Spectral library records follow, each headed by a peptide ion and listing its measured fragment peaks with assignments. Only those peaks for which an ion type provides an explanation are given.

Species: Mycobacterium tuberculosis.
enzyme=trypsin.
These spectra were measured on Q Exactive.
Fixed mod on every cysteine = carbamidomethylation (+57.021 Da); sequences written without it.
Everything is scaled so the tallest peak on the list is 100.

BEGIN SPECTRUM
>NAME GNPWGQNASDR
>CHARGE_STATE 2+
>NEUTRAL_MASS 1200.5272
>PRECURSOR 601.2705
158.09/21 [y1-NH3]
172.07/14 [b2]
175.12/100 [y1]
562.25/17 [y5]
747.35/89 [y7]
933.41/43 [y8]
1030.47/14 [y9]
END SPECTRUM
Match confidence: 0.99

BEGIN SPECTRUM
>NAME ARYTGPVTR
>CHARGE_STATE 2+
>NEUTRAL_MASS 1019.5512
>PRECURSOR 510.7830
158.09/26 [y1-NH3]
175.12/100 [y1]
211.12/81 [b2-NH3]
228.15/27 [b2]
529.31/47 [y5]
630.35/24 [y6]
745.40/32 [b7]
793.41/76 [y7]
END SPECTRUM
Match confidence: 0.99